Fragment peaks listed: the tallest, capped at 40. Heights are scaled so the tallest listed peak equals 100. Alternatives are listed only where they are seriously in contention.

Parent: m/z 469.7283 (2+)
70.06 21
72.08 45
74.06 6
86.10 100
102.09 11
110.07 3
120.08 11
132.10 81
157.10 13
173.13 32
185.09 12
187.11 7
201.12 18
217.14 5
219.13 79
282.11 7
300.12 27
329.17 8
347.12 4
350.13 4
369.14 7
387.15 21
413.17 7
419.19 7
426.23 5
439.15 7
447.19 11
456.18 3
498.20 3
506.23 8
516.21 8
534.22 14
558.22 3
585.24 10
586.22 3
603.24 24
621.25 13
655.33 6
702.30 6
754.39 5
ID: SPSDFSVSL (0.95)
Monoisotopic mass: 937.4393 Da
Matched intensity: 81%
Bond coverage: 6 of 8
From protein: Cytoplasmic protein NCK2 (NCK2, O43639)
Location: 316-324
Taxon: Homo sapiens
Residues the ladder does not order: S1-P2, S3-D4
Assigned peaks:
70.06 21 imm P
72.08 45 imm V
74.06 6 ?
86.10 100 imm L/I
102.09 11 ?
110.07 3 ?
120.08 11 imm F
132.10 81 y1
157.10 13 a2
173.13 32 ?
185.09 12 b2
187.11 7 internal SV
201.12 18 y2-H2O
217.14 5 ?
219.13 79 y2
282.11 7 internal PSD-H2O
300.12 27 internal PSD
329.17 8 ?
347.12 4 ?
350.13 4 internal SDF
369.14 7 b4-H2O
387.15 21 b4
413.17 7 ?
419.19 7 ?
426.23 5 ?
439.15 7 ?
447.19 11 internal PSDF
456.18 3 ?
498.20 3 ?
506.23 8 a5
516.21 8 b5-H2O
534.22 14 b5
558.22 3 ?
585.24 10 ?
586.22 3 ?
603.24 24 b6-H2O
621.25 13 b6
655.33 6 ?
702.30 6 b7-H2O
754.39 5 ?

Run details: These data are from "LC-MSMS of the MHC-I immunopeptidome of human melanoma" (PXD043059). The sample under study is from Homo sapiens. Experimental condition: extract: MHC class I immunoprecipitated peptides. Prep note: protease digestion skipped. Data were collected on orbitrap.